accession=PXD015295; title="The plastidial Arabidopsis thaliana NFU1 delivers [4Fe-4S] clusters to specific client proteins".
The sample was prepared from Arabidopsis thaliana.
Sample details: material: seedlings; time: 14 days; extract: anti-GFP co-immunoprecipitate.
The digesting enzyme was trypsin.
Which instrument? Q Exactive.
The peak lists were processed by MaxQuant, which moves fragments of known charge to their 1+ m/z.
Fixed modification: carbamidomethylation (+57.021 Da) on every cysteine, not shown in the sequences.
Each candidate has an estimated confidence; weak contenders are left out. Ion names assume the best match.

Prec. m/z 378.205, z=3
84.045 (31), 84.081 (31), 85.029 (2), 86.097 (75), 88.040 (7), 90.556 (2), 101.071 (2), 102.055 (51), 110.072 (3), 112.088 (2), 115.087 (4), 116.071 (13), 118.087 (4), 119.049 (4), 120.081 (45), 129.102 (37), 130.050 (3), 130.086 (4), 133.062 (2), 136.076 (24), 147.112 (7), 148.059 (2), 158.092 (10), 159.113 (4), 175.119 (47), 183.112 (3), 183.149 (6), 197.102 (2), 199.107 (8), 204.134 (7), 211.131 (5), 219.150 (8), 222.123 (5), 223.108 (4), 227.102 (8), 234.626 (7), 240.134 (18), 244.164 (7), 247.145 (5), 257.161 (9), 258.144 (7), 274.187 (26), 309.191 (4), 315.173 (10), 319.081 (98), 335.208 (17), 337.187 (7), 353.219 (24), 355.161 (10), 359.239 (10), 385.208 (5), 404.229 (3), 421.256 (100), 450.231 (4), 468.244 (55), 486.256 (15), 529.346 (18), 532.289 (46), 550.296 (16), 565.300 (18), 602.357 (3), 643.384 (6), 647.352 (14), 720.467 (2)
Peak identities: 175.119 y1 +R | 274.187 y2 +V | 421.256 y3 +F | 211.131 y3^2 | 550.296 y4 +E | 647.352 y5 +P | 258.144 b2 +EK | 486.256 b4 +LD | 158.092 y1-NH3 | 257.161 y2-NH3 | 404.229 y3-NH3 | 532.289 y4-H2O | 315.173 y5-H2O^2 | 240.134 b2-H2O | 353.219 b3-H2O | 468.244 b4-H2O | 234.626 b4-H2O^2 | 565.300 b5-H2O | 102.055 a1 | 199.107 int. PE-CO | 219.150 int. FV-CO | 227.102 int. PE | 247.145 int. FV | 84.045 E-H2O immonium | 84.081 K-NH3 immonium | 86.097 L/I immonium | 88.040 D immonium | 112.088 R-NH3 immonium | 120.081 F immonium
Best hit: EKLDPEFVR
Confidence in the match: confident
Intensity explained: 68%; Neutral mass: 1131.593 Da; Residues the ladder does not order: E1-K2, L3-D4